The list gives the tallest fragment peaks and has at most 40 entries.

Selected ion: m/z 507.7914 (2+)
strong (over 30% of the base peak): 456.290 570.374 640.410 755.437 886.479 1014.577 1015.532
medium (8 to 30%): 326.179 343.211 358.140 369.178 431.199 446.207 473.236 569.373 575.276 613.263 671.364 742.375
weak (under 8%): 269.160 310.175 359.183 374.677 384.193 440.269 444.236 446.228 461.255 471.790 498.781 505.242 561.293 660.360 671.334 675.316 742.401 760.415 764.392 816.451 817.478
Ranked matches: {"KMDALLPAR": "firm"}
PTMs: none | Elemental formula: C44H79N13O12S | Matched intensity: 60% | Bond coverage: 6 of 8 | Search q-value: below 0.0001 | Source protein: ATP-dependent helicase hrpB (CCNA_01243, A0A0H3C8Z1) | Location: 711-719 | Organism: Caulobacter vibrioides | Precursor neutral mass: 1013.568 Da | Residues the ladder does not order: P7-R9
Identified fragments: 326.18: y3-NH3; 343.21: y3; 358.14: b3-NH3; 446.21: b4; 456.29: y4; 498.78: parent-H2O^2+; 569.37: y5; 640.41: y6; 755.44: y7; 886.48: y8; 1014.58: parent

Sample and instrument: The sample comes from Caulobacter vibrioides NA1000. Conditions of this sample: strain: NA1000; material: whole cells. The digestion used trypsin. Spectrometer: timsTOF Pro.